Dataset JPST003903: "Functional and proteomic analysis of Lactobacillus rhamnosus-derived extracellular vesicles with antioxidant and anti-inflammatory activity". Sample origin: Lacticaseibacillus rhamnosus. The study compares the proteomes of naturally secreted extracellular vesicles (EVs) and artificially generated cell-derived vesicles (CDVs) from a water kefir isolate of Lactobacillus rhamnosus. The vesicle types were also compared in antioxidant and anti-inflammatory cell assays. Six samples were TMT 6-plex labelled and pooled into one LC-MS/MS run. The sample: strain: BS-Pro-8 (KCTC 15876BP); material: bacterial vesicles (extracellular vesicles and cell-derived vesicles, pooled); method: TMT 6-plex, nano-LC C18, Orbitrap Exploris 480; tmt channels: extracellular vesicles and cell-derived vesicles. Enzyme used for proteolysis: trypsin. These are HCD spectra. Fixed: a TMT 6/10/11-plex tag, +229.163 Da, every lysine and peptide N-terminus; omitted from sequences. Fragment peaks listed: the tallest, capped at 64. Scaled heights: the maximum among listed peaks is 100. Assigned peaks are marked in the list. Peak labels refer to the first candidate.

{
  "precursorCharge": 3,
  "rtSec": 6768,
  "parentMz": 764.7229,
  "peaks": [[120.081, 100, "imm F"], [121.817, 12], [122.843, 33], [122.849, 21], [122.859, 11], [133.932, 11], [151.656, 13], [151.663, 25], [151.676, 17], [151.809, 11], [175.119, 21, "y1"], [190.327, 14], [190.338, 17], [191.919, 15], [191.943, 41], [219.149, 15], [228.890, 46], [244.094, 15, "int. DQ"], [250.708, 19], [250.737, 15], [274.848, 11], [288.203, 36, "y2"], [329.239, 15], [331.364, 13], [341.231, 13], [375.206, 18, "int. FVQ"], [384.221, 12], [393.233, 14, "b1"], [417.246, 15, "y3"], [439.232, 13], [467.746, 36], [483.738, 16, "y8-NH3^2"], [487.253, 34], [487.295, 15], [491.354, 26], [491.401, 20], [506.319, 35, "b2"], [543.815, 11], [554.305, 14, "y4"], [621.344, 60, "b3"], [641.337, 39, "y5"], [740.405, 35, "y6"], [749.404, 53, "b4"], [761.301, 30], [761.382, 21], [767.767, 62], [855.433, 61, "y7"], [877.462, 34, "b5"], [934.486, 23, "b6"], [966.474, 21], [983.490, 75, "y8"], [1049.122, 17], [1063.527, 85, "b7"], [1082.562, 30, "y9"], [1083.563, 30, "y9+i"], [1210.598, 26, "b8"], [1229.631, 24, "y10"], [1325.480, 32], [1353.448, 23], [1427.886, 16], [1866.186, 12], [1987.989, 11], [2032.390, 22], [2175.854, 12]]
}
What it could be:
#1 YIDQQGEFVQDVSHELR (confidence 99%)
Modifications: only the fixed ones
Chemical formula: C98[13C]4H155N26[15N]O33
Precursor error: +3.6 ppm
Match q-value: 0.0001
Stretches of unproven order: none